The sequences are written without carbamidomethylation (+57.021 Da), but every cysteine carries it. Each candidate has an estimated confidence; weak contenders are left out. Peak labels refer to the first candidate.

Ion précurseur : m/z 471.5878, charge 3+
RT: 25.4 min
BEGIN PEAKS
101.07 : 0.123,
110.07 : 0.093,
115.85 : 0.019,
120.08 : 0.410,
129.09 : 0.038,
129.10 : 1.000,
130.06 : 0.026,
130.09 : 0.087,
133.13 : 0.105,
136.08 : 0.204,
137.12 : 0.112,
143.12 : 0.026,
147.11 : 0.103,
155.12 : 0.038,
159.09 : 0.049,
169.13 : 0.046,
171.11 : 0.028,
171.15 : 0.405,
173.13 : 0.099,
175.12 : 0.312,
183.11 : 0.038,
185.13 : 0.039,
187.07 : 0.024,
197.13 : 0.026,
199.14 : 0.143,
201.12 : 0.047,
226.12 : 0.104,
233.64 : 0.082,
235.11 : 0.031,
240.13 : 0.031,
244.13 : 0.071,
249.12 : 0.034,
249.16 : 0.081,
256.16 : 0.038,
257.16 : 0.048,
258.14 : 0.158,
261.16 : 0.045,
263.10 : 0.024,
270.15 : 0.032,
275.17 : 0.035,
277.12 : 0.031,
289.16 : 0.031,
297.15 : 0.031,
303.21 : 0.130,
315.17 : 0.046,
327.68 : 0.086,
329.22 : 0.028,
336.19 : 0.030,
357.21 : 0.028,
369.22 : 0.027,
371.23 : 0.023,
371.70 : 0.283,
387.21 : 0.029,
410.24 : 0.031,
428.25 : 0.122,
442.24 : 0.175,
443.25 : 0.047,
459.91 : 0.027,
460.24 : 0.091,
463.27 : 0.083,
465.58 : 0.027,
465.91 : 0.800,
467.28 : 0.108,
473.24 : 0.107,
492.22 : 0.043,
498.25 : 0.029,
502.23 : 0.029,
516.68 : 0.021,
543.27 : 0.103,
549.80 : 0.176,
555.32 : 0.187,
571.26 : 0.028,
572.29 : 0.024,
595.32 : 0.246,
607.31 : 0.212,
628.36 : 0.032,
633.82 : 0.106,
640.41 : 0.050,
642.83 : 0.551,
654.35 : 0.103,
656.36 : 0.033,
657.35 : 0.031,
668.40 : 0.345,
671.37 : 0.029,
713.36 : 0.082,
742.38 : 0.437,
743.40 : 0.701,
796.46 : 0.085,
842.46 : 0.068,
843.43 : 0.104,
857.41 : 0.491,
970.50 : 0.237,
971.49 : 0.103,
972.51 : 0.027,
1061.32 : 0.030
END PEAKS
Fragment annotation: y1 175.12; y2 303.21; y3^2+ 233.64; y4 595.32; y5 742.38; y5^2+ 371.70; y6 857.41; y7 970.50; y8^2+ 549.80; y9^2+ 607.31; y10^2+ 642.83; b3 315.17; b4 443.25; b6 671.37; b6^2+ 336.19; y4-H2O^2+ 289.16; y10-H2O^2+ 633.82; b2-NH3 183.11; b3-H2O 297.15; b6-NH3^2+ 327.68; precursor-NH3^3+ 465.91; internal AD 187.07; internal DF-CO 235.11; internal DK 244.13; internal FE-CO 249.12; internal DF 263.10; internal FE 277.12; internal DKL 357.21; internal ADKL 428.25; imm. F 120.08; imm. Y 136.08
Leading candidate: KADKLDFEYKR
Chance of being right: 99%
Not ruled out: none
Modifications: none; Elemental formula: C64H101N17O19; Precursor error: -3.1 ppm; Bond coverage: 10 of 10; Protein match: Protein Hook homolog 3 (HOOK3, Q86VS8); Species: Homo sapiens; Neutral mass: 1411.742 Da

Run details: Sample origin: Homo sapiens. Conditions of this sample: extract: whole proteome; method: triplex SILAC (light/medium/heavy), basic reversed-phase fractionation, Q Exactive; silac mix: light lenalidomide 1 uM, medium lenalidomide 10 uM, heavy DMSO; fraction: 19. Protein digestion was performed with trypsin. Fragmentation method: HCD.